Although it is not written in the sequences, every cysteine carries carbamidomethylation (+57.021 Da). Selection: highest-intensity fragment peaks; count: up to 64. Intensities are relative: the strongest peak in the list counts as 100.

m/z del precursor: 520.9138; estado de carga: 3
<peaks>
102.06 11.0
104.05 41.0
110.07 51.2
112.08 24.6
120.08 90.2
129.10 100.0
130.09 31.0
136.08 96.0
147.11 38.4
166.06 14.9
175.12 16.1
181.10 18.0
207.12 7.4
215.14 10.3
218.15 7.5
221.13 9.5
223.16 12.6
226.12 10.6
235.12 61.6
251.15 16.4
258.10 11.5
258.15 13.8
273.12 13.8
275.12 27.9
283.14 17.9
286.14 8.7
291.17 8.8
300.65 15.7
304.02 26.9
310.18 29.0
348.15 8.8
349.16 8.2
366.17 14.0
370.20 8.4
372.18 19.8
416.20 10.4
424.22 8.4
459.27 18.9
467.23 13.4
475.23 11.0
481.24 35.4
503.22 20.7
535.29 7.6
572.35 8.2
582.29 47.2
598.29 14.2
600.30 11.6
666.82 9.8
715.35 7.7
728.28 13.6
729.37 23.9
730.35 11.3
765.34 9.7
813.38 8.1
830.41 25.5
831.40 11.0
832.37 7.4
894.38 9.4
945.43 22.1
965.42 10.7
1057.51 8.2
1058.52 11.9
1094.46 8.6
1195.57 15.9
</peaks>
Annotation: y1 +K 147.11, y2 +Y 310.18, y3 +N 424.22, y4 +G 481.24, y5 +T 582.29, y6 +F 729.37, y7 +T 830.41, y8 +N(deam) 945.43, y9 +I 1058.52, y10 +H 1195.57, y10++ 598.29, y11++ +H 666.82, y12++ +P 715.35, b4 503.22, b6++ +IN(deam) 366.17, b7 +T 832.37, y1-H2O 129.10, y1-NH3 130.09, y7-NH3 813.38, b3-H2O 348.15, internal PH-CO 207.12, internal HI-CO 223.16, internal PH 235.12, internal HI 251.15, internal TGN 273.12, internal HH 275.12, internal PHH 372.18, internal HIN(deam)T 467.23, imm. M 104.05, imm. H 110.07, imm. F 120.08, imm. Y 136.08
Top candidate: MPHHIN(deam)TFTGNYK
Confidence: 98%
Other contenders: none
Molecular formula: C70H101N19O20S | Calculated monoisotopic mass: 1559.7191 Da | Error: +0.3 ppm | Intensity explained: 70% | Bonds covered: 12 of 12 | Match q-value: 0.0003 | Organism: Helicobacter cinaedi | Residues the ladder does not order: none

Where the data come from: Biological source: Helicobacter cinaedi CCUG 18818 = ATCC BAA-847. Sample conditions: strain: ATCC BAA-847. For digestion, trypsin was used. Note that the instrument was Q Exactive HF.